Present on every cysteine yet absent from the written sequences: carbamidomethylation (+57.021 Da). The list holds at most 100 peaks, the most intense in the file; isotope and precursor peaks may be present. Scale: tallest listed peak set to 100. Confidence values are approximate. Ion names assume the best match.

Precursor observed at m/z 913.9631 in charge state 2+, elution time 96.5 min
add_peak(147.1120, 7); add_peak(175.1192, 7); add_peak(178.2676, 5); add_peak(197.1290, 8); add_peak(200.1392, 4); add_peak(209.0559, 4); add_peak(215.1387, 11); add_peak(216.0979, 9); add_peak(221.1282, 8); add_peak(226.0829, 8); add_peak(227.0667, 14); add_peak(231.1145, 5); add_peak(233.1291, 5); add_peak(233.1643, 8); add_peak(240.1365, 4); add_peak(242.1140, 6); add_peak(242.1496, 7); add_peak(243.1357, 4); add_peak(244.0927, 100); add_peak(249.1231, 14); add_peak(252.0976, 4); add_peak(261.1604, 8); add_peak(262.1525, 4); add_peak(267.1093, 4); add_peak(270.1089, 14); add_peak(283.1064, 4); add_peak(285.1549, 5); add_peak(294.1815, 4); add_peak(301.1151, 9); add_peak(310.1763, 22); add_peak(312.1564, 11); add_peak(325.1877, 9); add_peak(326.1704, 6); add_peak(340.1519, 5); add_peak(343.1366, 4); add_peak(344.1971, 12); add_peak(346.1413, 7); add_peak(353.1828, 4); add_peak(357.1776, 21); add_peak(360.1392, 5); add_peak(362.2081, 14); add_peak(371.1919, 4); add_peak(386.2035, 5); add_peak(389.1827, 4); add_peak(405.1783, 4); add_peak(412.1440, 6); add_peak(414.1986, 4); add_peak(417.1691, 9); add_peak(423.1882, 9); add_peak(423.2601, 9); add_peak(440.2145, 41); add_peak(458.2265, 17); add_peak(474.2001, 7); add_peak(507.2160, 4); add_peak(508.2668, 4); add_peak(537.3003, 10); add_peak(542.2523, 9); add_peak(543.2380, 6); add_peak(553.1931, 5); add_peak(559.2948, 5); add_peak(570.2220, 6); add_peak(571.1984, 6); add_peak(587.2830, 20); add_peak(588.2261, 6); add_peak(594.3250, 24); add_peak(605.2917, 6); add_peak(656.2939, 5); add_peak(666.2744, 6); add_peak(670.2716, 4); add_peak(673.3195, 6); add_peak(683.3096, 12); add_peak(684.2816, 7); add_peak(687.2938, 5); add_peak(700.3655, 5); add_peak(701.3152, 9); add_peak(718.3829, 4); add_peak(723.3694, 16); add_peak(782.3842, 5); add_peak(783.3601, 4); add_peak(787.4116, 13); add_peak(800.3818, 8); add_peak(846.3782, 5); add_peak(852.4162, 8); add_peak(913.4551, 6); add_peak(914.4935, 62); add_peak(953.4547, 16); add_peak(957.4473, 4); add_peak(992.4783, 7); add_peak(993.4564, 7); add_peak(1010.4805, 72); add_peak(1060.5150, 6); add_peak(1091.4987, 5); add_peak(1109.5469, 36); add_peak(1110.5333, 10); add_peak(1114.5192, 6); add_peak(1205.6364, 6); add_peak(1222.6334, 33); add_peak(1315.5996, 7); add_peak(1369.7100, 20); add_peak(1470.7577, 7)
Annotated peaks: y1 147.1120, y2 310.1763, y3 423.2601, y4 537.3003, y5 594.3250, y6 723.3694, y7 852.4162, y8 953.4547, y9 1010.4805, y10 1109.5469, y11 1222.6334, y12 1369.7100, y13 1470.7577, b2 244.0927, b3 357.1776, b4 458.2265, b5 605.2917, b6 718.3829, y9-H2O 992.4783, y9-NH3 993.4564, b2-H2O 226.0829, b2-NH3 227.0667, b3-NH3 340.1519, b4-H2O 440.2145, b5-H2O 587.2830, b6-H2O 700.3655, a2 216.0979, internal-LT-H2O 197.1290, internal-LT 215.1387, internal-TF-CO 221.1282, internal-TF-H2O 231.1145, internal-FL-CO 233.1643, internal-QL 242.1496, internal-TF 249.1231, internal-FL 261.1604, internal-EGN-H2O 283.1064, internal-GNI 285.1549, internal-EGN 301.1151, internal-LTF-H2O 344.1971, internal-TEE 360.1392, internal-LTF 362.2081, internal-EGNI 414.1986
Match: DQLTFLVGTEEGNIYK (prob. 0.99)
Modified residues: none
Calculated mass: 1825.9098 Da
Cleavages seen: 14 of 15
From protein: Uncharacterized protein (g.24733, A0A1B6GIP3)
Neutral mass: 1825.912 Da
Order taken from the database: D1-Q2

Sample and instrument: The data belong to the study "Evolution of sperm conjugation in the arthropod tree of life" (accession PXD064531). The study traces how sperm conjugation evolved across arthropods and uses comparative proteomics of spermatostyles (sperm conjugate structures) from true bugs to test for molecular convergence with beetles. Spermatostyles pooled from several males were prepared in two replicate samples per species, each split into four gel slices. Conditions of this sample: organism: Cuerna striata; material: spermatostyles (pooled from several males); extract: SDS-PAGE gel slice, in-gel tryptic digest; fraction: gel slice 3. The protease used was trypsin. Spectrometer: Orbitrap Fusion Lumos.